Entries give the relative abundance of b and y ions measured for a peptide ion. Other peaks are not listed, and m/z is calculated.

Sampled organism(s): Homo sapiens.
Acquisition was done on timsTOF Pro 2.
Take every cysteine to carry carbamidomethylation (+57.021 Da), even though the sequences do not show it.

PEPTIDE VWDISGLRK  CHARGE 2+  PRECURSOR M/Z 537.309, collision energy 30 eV
286.1550   26 (b2)
401.1819   36 (b3)
473.3195   69 (y4)
560.3515   63 (y5)
601.2980   13 (b5)
673.4355   95 (y6)
771.4036   24 (b7)
788.4625   100 (y7)
927.5047   45 (b8)
974.5418   34 (y8)

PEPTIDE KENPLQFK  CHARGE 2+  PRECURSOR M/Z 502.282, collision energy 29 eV
258.1448   24 (b2)
294.1812   59 (y2)
372.1878   21 (b3)
422.2398   66 (y3)
469.2405   23 (b4)
535.3239   28 (y4)
582.3246   61 (b5)
632.3766   100 (y5)
710.3832   39 (b6)
746.4196   54 (y6)
857.4516   33 (b7)
875.4622   42 (y7)

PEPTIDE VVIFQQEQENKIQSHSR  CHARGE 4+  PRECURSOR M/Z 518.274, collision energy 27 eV
243.6246   62 (y4^2)
312.2282   14 (b3)
428.2434   73 (y7^2)
459.2966   64 (b4)
485.2649   86 (y8^2)
486.2419   67 (y4)
549.7861   72 (y9^2)
613.8154   56 (y10^2)
614.3005   59 (y5)
678.3367   62 (y11^2)
727.3846   100 (y6)
742.3660   47 (y12^2)
806.3953   52 (y13^2)
936.4716   33 (y15^2)
969.5225   26 (y8)
1098.5651   99 (y9)
1226.6237   14 (y10)

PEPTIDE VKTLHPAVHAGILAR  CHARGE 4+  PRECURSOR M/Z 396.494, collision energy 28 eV
359.2401   15 (y3)
374.2292   56 (b7^2)
418.7587   100 (y8^2)
472.3242   37 (y4)
492.2929   33 (b9^2)
529.3456   84 (y5)
579.3613   67 (b5)
600.3828   37 (y6)
737.4417   81 (y7)
747.4512   14 (b7)
907.5472   14 (y9)

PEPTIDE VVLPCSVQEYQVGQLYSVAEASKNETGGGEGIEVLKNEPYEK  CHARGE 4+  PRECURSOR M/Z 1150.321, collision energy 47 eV
312.2282   38 (b3)
536.2715   59 (y4)
656.3436   39 (b6)
755.4120   100 (b7)
859.9334   74 (y16^2)
883.4706   88 (b8)
1239.6034   58 (y23^2)
1303.6351   30 (b11)
1368.1721   18 (y26^2)
1506.2458   85 (y28^2)